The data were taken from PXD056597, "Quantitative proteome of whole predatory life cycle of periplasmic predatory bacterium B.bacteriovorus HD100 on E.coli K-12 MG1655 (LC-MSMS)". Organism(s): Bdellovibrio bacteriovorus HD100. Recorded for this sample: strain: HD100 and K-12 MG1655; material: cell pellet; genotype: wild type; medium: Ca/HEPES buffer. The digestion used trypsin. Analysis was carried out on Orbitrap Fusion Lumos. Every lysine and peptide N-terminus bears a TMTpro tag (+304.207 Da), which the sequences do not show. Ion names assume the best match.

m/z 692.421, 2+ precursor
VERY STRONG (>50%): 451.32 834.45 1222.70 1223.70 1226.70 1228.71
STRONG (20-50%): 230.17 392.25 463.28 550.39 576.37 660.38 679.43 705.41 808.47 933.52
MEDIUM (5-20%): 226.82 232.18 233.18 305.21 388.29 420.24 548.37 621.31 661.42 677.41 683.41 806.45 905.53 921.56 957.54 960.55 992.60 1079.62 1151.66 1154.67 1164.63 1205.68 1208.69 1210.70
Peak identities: y1 = 451.32 | y2 = 550.39 | y3 = 679.43 | y4 = 808.47 | y5 = 921.56 | y6 = 992.60 | b1 = 392.25 | b2 = 463.28 | b3 = 576.37 | b4 = 705.41 | b5 = 834.45 | b6 = 933.52 | y3-H2O = 661.42 | a3 = 548.37 | a4 = 677.41 | a5 = 806.45 | a6 = 905.53 | precursor-H2O++ = 683.41 | intact tag = 305.21
Best match: SALEEVK
Confidence: weak, 50%
Other possibilities: SAIEEVK [weak, 50%]
Leucine and isoleucine cannot be told apart here.
Observed mass: 1382.827 Da